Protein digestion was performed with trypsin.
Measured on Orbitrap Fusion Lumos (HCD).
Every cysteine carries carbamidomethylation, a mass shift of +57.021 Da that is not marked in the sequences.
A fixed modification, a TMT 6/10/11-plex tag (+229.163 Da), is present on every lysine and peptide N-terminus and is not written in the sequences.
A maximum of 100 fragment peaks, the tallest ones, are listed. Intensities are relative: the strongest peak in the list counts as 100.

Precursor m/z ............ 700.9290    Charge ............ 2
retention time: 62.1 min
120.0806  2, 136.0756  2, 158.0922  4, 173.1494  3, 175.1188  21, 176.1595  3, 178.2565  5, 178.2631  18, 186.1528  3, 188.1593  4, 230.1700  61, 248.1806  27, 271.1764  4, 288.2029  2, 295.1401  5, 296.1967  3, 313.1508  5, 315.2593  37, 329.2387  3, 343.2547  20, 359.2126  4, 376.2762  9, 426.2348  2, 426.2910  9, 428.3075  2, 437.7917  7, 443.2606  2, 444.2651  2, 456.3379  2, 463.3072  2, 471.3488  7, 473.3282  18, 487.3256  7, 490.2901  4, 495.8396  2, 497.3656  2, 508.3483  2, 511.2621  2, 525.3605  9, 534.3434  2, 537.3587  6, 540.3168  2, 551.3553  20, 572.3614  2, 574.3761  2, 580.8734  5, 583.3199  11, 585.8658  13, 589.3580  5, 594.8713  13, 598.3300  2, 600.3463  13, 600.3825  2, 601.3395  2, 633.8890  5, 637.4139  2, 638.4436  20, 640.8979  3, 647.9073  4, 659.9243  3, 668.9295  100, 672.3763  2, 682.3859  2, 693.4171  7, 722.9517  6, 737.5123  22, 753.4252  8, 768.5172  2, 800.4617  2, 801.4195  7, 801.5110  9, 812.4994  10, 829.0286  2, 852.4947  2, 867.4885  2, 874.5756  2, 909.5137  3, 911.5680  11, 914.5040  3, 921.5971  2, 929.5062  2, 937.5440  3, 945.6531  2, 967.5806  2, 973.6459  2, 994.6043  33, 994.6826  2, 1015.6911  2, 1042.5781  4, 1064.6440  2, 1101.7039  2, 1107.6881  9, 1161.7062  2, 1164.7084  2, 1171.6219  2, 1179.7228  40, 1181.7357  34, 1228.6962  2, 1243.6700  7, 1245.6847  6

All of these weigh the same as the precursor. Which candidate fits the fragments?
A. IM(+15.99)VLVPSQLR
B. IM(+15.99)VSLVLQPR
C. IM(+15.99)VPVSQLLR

A, IM(+15.99)VLVPSQLR.

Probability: 0.99
Fragment matches: y1-NH3 (158.0922); y1 (175.1188); intact tag (230.1700); y2-NH3 (271.1764); y2 (288.2029); a1 (315.2593); b1 (343.2547); b2-CH4SO (426.2910); b2 (490.2901); b3-CH4SO (525.3605); y5-NH3 (583.3199); b3 (589.3580); y5 (600.3463); b4-CH4SO (638.4436); precursor-CH4SO^2 (668.9295); y6-NH3 (682.3859); b5-CH4SO (737.5123); b5 (801.5110); y7 (812.4994); y8 (911.5680); b7-CH4SO (921.5971); b7-H2O (967.5806); y9-CH4SO (994.6043)